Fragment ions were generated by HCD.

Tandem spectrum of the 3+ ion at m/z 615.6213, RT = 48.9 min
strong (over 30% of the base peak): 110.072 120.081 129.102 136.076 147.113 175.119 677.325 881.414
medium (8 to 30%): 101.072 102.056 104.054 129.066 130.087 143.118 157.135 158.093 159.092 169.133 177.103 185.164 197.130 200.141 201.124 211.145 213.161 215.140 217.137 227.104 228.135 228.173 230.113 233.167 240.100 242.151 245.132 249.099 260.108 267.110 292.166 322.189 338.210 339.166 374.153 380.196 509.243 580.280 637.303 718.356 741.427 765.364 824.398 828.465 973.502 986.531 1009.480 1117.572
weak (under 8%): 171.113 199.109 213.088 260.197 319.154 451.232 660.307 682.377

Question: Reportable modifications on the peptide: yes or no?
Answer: No reportable modification.

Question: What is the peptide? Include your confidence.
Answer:
#1 EHLEQQAQGFPEEFR (confidence 99%)

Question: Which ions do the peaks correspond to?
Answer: Imm-Q = 101.072, a1 = 102.056, Imm-H = 110.072, Imm-F = 120.081, y1-NH3 = 158.093, y1 = 175.119, int(PE-CO) = 199.109, int(FP-CO) = 217.137, int(PE) = 227.104, int(FP) = 245.132, b2-H2O = 249.099, b2 = 267.110, b5(2+) = 319.154, y2 = 322.189, y5(2+) = 339.166, b3 = 380.196, y3 = 451.232, b4 = 509.243, y4 = 580.280, b5 = 637.303, y5-NH3 = 660.307, y5 = 677.325, b6 = 765.364, y6 = 824.398, y7 = 881.414, y8 = 1009.480

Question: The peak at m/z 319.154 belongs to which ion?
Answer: That's b5(2+) at m/z 319.154, in other words the first 5 residues (EHLEQ), charge 2+.

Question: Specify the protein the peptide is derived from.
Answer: Spectrin beta chain, erythrocytic (SPTB, P11277), residues 800 to 814.

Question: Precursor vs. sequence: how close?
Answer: Theory gives m/z 615.6236; the error is then -3.7 ppm.

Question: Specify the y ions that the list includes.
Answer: y1, y2, y3, y4, y5, y6, y7 and y8.